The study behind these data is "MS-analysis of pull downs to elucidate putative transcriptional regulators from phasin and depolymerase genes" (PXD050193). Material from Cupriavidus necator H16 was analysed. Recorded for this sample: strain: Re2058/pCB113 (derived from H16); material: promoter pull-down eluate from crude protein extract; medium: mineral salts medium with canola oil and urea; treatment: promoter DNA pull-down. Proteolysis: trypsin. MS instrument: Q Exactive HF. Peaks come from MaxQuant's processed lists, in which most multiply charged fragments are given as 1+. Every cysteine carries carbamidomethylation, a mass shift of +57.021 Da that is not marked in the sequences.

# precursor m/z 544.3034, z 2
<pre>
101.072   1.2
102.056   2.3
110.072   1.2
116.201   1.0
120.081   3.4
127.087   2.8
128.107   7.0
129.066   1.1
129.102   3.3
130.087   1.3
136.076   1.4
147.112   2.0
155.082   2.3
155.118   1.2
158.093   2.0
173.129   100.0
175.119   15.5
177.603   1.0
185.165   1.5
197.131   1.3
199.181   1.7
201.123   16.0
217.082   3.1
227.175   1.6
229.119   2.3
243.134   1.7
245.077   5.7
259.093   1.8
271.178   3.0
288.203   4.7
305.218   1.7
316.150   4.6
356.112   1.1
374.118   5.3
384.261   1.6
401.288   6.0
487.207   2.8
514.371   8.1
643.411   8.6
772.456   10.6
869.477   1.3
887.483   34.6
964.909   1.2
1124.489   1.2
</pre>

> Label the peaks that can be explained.
175.119 [y1+ +R], 288.203 [y2+ +L], 401.288 [y3+ +I], 514.371 [y4+ +I], 643.411 [y5+ +E], 772.456 [y6+ +E], 887.483 [y7+ +D], 201.123 [b2+ +SL], 316.150 [b3+ +D], 158.093 [y1-NH3+], 271.178 [y2-NH3+], 384.261 [y3-NH3+], 869.477 [y7-H2O+], 173.129 [a2+], 199.181 [internal II-CO], 217.082 [internal DE-CO], 227.175 [internal II], 229.119 [internal LD], 243.134 [internal EI], 245.077 [internal DE], 259.093 [internal EE], 356.112 [internal DEE-H2O], 374.118 [internal DEE], 487.207 [internal LDEE], 102.056 [imm(E)]

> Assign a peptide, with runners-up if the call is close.
SLDEEIILR
Assignment confidence: 0.99